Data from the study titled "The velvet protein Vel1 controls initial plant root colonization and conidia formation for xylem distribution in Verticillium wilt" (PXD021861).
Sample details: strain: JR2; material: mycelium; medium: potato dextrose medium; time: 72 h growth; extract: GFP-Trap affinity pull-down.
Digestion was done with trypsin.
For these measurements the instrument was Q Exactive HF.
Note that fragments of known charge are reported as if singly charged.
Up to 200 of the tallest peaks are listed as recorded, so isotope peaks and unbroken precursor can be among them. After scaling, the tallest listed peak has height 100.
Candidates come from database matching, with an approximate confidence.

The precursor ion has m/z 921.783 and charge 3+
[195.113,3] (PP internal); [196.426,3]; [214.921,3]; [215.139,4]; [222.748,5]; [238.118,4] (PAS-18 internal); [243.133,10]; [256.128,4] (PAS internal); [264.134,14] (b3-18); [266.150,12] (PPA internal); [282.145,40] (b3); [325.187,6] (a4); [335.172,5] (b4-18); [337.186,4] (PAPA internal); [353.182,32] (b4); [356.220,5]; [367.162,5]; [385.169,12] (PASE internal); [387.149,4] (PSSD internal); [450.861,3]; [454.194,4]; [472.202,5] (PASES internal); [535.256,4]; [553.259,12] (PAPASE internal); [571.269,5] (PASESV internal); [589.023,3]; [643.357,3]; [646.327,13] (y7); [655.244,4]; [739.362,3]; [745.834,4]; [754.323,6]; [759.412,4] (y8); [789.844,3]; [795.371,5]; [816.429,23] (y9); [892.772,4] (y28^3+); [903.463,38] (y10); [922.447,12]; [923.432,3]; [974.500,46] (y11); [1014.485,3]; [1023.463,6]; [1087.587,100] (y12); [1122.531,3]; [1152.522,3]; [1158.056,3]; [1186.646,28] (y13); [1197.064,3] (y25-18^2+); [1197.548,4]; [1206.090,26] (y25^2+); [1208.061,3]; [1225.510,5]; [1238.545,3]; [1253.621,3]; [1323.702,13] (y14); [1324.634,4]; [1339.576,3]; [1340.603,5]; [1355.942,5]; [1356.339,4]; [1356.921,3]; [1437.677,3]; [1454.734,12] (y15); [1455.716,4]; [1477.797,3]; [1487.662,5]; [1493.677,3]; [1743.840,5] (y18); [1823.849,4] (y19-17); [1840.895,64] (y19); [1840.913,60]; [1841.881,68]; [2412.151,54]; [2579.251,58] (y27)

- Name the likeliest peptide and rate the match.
  SPPAPASESVPSSDMHVLASGLGANASAR - 99%